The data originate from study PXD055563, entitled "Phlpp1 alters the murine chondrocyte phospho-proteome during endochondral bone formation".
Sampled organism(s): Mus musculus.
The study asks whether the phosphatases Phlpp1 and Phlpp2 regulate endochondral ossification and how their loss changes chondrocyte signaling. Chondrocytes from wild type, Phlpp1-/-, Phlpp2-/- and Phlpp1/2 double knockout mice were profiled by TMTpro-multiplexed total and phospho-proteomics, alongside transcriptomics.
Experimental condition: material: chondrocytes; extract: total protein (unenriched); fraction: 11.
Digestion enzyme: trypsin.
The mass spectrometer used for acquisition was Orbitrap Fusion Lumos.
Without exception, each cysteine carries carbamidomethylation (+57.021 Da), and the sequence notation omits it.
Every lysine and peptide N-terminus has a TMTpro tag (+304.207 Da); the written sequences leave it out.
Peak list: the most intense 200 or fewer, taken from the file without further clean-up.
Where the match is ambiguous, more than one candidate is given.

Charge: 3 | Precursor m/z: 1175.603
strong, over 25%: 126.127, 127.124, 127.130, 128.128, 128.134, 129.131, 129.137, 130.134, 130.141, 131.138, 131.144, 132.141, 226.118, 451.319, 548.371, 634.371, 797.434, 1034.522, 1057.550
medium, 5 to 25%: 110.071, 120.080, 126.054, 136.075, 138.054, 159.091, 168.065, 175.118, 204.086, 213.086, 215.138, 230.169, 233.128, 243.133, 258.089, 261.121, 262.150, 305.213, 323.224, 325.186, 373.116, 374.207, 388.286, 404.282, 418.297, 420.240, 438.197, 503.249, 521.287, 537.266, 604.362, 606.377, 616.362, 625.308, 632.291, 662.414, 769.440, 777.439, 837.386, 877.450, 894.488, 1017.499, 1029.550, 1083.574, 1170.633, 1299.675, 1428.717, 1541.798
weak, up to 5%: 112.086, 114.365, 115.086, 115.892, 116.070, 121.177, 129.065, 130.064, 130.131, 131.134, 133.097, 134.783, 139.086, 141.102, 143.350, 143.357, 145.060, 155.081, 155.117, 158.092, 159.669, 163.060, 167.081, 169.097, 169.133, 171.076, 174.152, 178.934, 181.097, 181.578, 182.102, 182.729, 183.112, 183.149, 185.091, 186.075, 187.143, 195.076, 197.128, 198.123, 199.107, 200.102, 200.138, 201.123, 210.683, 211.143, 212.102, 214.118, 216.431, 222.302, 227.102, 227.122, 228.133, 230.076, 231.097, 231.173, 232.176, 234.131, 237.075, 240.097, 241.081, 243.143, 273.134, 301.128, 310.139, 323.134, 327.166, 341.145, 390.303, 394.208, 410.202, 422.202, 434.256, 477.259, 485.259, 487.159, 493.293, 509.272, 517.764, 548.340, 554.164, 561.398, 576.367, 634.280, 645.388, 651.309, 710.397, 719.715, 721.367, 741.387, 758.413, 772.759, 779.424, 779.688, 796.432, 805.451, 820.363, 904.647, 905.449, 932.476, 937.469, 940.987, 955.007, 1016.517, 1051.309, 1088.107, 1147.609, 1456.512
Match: DTIYPYLEEIPDPQVNWIPCDNPK
How sure: 99%
Lower-ranked matches: n/a
Modified residues: only the fixed ones
Monoisotopic mass: 3523.7831 Da
Share of listed intensity explained: 80%
Cleavages seen: 17 of 23
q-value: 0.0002
From protein: Pantetheinase (Vnn1, Q9Z0K8)
Protein positions: 92-115
Assignments: 126.127 is reporter, 127.124 is reporter, 127.130 is reporter, 128.128 is reporter, 128.134 is reporter, 129.131 is reporter, 129.137 is reporter, 130.131 is reporter, 130.134 is reporter, 130.141 is reporter, 131.134 is reporter, 131.138 is reporter, 131.144 is reporter, 132.141 is reporter, 136.075 is imm. Y, 159.091 is imm. W, 183.149 is int IP-CO, 185.091 is int PD-CO, 187.143 is int TI-CO, 197.128 is int TI-H2O, 198.123 is int PQ-CO, 200.138 is int QV-CO, 211.143 is int IP, 212.102 is int NP, 213.086 is int PD, 214.118 is int VN, 215.138 is int TI, 226.118 is int PQ, 227.122 is int PQ M+1, 228.133 is int QV, 230.076 is int DN, 233.128 is int YP-CO, 234.131 is int YP-CO M+1, 243.133 is int LE, 258.089 is int PC, 261.121 is int YP, 273.134 is int NW-CO, 301.128 is int NW, 305.213 is cleaved tag, 310.139 is int PDP, 325.186 is int PQV, 341.145 is int DPQ, 373.116 is int PCD, 374.207 is int IYP, 420.240 is b1, 438.197 is int PDPQ, 451.319 is y1, 485.259 is int LEEI, 487.159 is int PCDN, 493.293 is a2, 503.249 is int PYLE, 517.764 is y6²⁺, 521.287 is b2, 537.266 is int IYPY, 548.371 is y2, 606.377 is a3, 616.362 is b3-H2O, 625.308 is int PQVNW, 632.291 is int PYLEE, 634.371 is b3, 645.388 is y3-NH3, 651.309 is int PDPQVN, 662.414 is y3, 769.440 is a4, 777.439 is y4, 779.424 is b4-H2O, 797.434 is b4, 877.450 is y12-H2O²⁺, 894.488 is b5, 937.469 is y5, 1016.517 is y6-H2O, 1017.499 is y6-NH3, 1029.550 is a6, 1034.522 is y6, 1057.550 is b6, 1147.609 is y7, 1170.633 is b7, 1299.675 is b8, 1428.717 is b9, 1541.798 is b10